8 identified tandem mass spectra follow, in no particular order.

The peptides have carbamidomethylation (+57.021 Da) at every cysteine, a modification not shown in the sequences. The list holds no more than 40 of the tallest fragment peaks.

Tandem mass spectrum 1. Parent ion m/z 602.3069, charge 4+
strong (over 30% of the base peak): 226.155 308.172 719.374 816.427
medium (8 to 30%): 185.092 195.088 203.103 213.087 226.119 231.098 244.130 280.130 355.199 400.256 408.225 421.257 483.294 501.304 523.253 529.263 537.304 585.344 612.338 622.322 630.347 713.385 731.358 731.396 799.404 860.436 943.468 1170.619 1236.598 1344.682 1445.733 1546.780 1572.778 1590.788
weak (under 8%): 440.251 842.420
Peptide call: KTGITETETTSSPKEPPVDKNF 99%
Peak labels: 185.09 is int(SP) | 203.10 is int(TT) | 213.09 is int(TE-H2O) | 226.16 is int(PK) | 231.10 is int(TE) | 244.13 is int(DK) | 280.13 is y2 | 355.20 is int(PKE) | 400.26 is b4 | 408.23 is y3 | 440.25 is int(PVDK) | 483.29 is b5-H2O | 501.30 is b5 | 523.25 is y4 | 537.30 is int(PPVDK) | 612.34 is b6-H2O | 622.32 is y5 | 630.35 is b6 | 713.39 is b7-H2O | 719.37 is y6 | 731.40 is b7 | 799.40 is y7-NH3 | 816.43 is y7 | 842.42 is b8-H2O | 860.44 is b8 | 943.47 is b9-H2O | 1170.62 is y10 | 1236.60 is b12 | 1344.68 is y12 | 1445.73 is y13 | 1546.78 is y14 | 1572.78 is b15-H2O | 1590.79 is b15

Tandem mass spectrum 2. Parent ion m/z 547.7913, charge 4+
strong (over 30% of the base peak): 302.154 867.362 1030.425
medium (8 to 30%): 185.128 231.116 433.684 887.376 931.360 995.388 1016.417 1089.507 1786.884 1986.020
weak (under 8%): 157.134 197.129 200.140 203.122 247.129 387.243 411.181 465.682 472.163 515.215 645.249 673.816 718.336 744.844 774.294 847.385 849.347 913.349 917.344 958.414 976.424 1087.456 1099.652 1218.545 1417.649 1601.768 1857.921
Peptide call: AKGKIAATTKELEEERDDAL 90%
Peak labels: 185.13 is y2-H2O | 200.14 is b2 | 673.82 is y11 2+ | 718.34 is y6 | 847.39 is y7 | 958.41 is y8-H2O | 976.42 is y8 | 1089.51 is y9 | 1099.65 is b11 | 1218.55 is y10 | 1601.77 is y14-H2O | 1786.88 is y16-NH3 | 1986.02 is b18

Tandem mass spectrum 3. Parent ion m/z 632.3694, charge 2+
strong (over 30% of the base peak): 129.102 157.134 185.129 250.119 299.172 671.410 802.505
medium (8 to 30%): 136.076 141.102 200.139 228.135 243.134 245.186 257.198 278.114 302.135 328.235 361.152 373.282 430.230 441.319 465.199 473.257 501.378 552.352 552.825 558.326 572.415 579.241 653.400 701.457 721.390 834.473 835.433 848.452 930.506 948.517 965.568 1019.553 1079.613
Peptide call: ALNYTEAKKIL 99%
Peak labels: 136.08 is imm. Y | 157.13 is a2 | 185.13 is b2 | 200.14 is int(AK) | 228.14 is int(LN) | 245.19 is y2 | 250.12 is int(NY-CO) | 257.20 is int(KK) | 278.11 is int(NY) | 299.17 is b3 | 302.14 is int(TEA) | 328.24 is int(AKK) | 373.28 is y3 | 430.23 is int(TEAK) | 441.32 is int(AKKI) | 465.20 is int(YTEA) | 501.38 is y4 | 572.42 is y5 | 701.46 is y6 | 802.51 is y7 | 965.57 is y8 | 1019.55 is b9 | 1079.61 is y9

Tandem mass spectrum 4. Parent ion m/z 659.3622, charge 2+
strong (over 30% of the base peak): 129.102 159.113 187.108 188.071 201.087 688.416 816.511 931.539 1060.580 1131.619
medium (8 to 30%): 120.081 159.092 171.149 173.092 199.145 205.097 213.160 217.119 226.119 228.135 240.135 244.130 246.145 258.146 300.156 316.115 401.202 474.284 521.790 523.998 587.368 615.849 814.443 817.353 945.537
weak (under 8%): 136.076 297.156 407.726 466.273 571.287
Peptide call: SVAEDKTIRLW 99%
Peak labels: 159.09 is imm. W | 159.11 is a2 | 173.09 is int(AE-CO) | 187.11 is b2 | 201.09 is int(AE) | 205.10 is y1 | 240.14 is b3-H2O | 244.13 is int(DK) | 258.15 is b3 | 300.16 is int(VAE) | 316.12 is int(AED) | 466.27 is y7 2+ | 474.28 is y3 | 521.79 is y8-H2O 2+ | 587.37 is y4 | 615.85 is y10 2+ | 688.42 is y5 | 816.51 is y6 | 931.54 is y7 | 1060.58 is y8 | 1131.62 is y9

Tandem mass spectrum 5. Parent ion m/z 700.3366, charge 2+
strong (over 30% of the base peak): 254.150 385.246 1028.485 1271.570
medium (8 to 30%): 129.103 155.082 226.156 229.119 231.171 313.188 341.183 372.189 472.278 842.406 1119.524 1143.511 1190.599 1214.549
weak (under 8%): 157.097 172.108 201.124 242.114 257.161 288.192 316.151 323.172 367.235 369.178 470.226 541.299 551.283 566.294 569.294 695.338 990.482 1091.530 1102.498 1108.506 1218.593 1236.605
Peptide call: KGADWFEREVY 99%
Peak labels: 257.16 is b3 | 372.19 is b4 | 566.29 is y4 | 695.34 is y5 | 842.41 is y6 | 990.48 is b8 | 1028.49 is y7 | 1091.53 is a9 | 1102.50 is b9-NH3 | 1119.52 is b9 | 1143.51 is y8 | 1190.60 is a10 | 1214.55 is y9 | 1218.59 is b10 | 1271.57 is y10

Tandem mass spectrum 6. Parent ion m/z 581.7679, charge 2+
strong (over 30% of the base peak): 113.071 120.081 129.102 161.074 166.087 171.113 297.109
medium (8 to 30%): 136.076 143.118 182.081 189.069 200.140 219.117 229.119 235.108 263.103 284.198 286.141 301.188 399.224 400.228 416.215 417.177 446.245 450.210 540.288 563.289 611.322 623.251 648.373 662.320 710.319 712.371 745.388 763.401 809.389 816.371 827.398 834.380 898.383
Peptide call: GMFDTAKM[Oxidation]VF 99%
Peak labels: 120.08 is imm. F | 161.07 is a2 | 166.09 is y1 | 189.07 is b2 | 301.19 is int(TAK) | 416.22 is int(DTAK) | 446.25 is int(AKM[Oxidation]V) | 540.29 is y4 | 611.32 is y5 | 623.25 is b6 | 648.37 is y6-CH4SO | 712.37 is y6 | 763.40 is y7-CH4SO | 809.39 is y7-H2O | 827.40 is y7 | 834.38 is b8-CH4SO | 898.38 is b8

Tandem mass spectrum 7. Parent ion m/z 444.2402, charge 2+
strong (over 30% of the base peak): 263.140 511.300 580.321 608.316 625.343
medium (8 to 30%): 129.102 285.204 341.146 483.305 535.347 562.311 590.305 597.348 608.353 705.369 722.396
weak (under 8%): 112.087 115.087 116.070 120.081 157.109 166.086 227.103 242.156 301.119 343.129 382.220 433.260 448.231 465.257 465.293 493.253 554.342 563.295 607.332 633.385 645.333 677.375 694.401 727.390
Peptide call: RKPENPF 98%
Peak labels: 112.09 is imm. R-NH3 | 120.08 is imm. F | 166.09 is y1 | 227.10 is int(PE) | 263.14 is y2 | 285.20 is b2 | 341.15 is int(PEN) | 483.31 is a4 | 511.30 is b4 | 597.35 is a5 | 607.33 is b5-H2O | 608.32 is b5-NH3 | 625.34 is b5 | 694.40 is a6 | 705.37 is b6-NH3 | 722.40 is b6

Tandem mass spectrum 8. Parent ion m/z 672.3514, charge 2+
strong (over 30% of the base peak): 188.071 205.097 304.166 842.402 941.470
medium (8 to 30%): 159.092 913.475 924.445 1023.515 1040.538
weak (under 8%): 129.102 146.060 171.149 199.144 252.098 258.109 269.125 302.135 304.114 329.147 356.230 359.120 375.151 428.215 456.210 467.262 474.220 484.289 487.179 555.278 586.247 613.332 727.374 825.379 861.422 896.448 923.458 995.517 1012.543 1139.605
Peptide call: KNIQENDVVVW 99%
Peak labels: 159.09 is imm. W | 171.15 is int(VV-CO) | 199.14 is int(VV) | 205.10 is y1 | 258.11 is int(QE) | 304.17 is y2 | 329.15 is int(NDV) | 356.23 is b3 | 359.12 is int(END) | 428.22 is int(NDVV) | 467.26 is b4-NH3 | 484.29 is b4 | 487.18 is int(QEND) | 613.33 is b5 | 727.37 is b6 | 825.38 is b7-NH3 | 842.40 is b7 | 913.48 is a8 | 923.46 is b8-H2O | 924.45 is b8-NH3 | 941.47 is b8 | 1012.54 is a9 | 1023.52 is b9-NH3 | 1040.54 is b9 | 1139.61 is b10

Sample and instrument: Taxon: Caenorhabditis elegans. Digestion was done with chymotrypsin.